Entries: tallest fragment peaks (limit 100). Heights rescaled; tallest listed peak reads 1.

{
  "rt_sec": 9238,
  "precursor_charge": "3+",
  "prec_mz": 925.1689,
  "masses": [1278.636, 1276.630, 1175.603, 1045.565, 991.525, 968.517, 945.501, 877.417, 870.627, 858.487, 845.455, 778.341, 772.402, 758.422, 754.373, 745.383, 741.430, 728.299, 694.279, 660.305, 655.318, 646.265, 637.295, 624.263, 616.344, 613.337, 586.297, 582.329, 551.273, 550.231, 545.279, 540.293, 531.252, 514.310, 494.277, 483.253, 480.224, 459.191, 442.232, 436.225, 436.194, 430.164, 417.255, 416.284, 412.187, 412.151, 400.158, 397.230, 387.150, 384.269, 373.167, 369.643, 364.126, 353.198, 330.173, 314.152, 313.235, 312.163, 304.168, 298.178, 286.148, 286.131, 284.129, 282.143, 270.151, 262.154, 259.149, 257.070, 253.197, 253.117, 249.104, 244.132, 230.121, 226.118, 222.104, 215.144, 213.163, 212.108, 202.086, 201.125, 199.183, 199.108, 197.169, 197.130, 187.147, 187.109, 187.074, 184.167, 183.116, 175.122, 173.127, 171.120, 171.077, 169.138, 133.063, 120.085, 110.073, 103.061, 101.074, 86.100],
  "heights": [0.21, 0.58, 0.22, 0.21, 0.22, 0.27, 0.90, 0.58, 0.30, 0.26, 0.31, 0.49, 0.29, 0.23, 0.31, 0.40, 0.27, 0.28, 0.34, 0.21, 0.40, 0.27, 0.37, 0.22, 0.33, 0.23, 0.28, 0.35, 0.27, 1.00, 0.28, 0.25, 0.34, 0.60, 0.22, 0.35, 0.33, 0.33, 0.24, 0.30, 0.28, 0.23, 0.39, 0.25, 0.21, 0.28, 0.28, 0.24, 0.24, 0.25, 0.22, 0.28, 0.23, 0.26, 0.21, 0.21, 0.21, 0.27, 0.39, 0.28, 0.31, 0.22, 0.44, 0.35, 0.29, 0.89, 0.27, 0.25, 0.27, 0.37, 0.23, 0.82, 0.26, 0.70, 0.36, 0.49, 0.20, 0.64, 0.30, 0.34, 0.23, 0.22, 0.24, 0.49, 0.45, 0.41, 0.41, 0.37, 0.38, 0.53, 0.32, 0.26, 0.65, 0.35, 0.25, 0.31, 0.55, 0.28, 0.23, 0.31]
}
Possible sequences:
1. VGSVADGSVPVIFGVITTESIEQAIER (0.99)
Chemical formula: C122H201N31O42; Calculated monoisotopic mass: 2772.4545 Da; Intensity explained: 28%; Bonds covered: 13 of 26; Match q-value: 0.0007
Labelled peaks: 945.501 is y8, 244.132 is b3, 226.118 is b3-H2O, 514.310 is int(PVIFG), 1276.630 is y11, 175.122 is y1, 745.383 is y6, 655.318 is b8-H2O, 417.255 is y3, 304.168 is y2, 616.344 is y5, 286.148 is y2-H2O, 86.100 is L/I immonium, 120.085 is F immonium, 754.373 is b9-H2O, 772.402 is b9, 586.297 is b7, 312.163 is int(ESI-H2O), 968.517 is b11, 858.487 is y7, 442.232 is int(IEQA), 101.074 is Q immonium, 1175.603 is y10, 330.173 is int(ESI)

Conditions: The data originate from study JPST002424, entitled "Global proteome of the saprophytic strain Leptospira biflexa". Sample conditions: organism: Leptospira biflexa; strain: serovar Patoc strain Patoc 1 (Paris); fraction: gel section 11. The digest was prepared with trypsin. Spectra were acquired on Q Exactive.